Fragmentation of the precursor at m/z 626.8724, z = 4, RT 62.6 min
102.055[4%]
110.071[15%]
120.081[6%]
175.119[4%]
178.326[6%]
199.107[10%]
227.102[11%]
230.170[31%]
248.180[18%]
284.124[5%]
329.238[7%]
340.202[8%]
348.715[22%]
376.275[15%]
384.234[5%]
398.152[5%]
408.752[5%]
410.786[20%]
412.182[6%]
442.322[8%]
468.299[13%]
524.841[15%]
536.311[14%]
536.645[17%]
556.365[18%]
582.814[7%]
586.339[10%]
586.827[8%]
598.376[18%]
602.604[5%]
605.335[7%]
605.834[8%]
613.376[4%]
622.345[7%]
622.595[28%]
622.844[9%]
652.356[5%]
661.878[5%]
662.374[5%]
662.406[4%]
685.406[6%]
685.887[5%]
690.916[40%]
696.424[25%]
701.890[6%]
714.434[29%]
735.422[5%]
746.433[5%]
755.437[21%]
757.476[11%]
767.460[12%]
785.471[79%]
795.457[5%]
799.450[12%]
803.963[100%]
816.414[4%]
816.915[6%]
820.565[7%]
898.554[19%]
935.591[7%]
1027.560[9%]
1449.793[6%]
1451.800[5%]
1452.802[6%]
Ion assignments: y10^2 (803.963) | b6 (785.471) | y8^2 (690.916) | cleaved tag (230.170) | b5 (714.434) | b5-H2O (696.424) | y9^2 (755.437) | y3^2 (410.786) | b7 (898.554) | y6^2 (598.376) | b3 (556.365) | y10^3+i (536.645) | y1 (376.275) | y5^2 (524.841) | y10^3 (536.311) | y4^2 (468.299) | b6-H2O (767.460) | a6 (757.476) | int(PE) (227.102) | int(PE-CO) (199.107) | b2 (442.322) | b1 (329.238) | y4 (935.591) | y3 (820.565) | imm. F (120.081) | int(PEGQ) (412.182) | int(PEG) (284.124) | y10-NH3^2 (795.457) | y9-H2O^2 (746.433) | y7^2 (662.406) | imm. E (102.055)
Interpretation: (+229.16)-VLNASAIPEGQFIDSK(+229.16)K(+229.16)
Confidence in the match: near certain, 99%
Molecular formula: C105[13C]12H193N24[15N]3O32 | Calculated mass: 2503.4619 Da | Precursor mass error: -0.5 ppm | Bonds covered: 14 of 16 | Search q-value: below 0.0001 | Precursor neutral mass: 2503.460 Da | Residues the ladder does not order: A4-S5, S15-K16

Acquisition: Species of origin: Mus musculus. Experimental condition: strain: C57BL/6J; material: quadriceps muscle; extract: TiO2 phosphopeptide enrichment (acetyl-lysine flow-through); sex: female; mixed groups: young, aged, aged + Corylin, pooled reference. Digested with trypsin. Acquired on Orbitrap Fusion Lumos.